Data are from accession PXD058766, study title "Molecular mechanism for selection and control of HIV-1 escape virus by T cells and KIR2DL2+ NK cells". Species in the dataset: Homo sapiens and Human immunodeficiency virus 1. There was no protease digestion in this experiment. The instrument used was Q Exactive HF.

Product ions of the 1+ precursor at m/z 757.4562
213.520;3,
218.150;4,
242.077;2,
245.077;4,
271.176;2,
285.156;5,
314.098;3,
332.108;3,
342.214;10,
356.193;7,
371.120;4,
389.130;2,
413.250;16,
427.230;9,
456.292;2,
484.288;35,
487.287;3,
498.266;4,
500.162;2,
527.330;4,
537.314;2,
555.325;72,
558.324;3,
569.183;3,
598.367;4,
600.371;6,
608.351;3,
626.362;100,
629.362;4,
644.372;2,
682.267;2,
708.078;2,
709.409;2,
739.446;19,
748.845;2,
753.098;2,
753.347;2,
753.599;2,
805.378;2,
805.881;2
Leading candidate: KAAAAAAAL [99%]
Molecular formula: C33H60N10O10
Calculated mass: 756.4494 Da
Intensity explained: 79%
Cleavages seen: 8 of 8
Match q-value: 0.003
Protein match: Large ribosomal subunit protein uL4 (RPL4, P36578)
Position in protein: 353-361
Organism: Homo sapiens
Neutral mass: 756.449 Da
Order taken from the database: none
Marked peaks:
  271.176 b3
  285.156 internal-AAAA
  342.214 b4
  413.250 b5
  456.292 a6
  484.288 b6
  487.287 y6
  527.330 a7
  537.314 b7-H2O
  555.325 b7
  558.324 y7
  598.367 a8
  608.351 b8-H2O
  626.362 b8
  629.362 y8
  739.446 precursor-H2O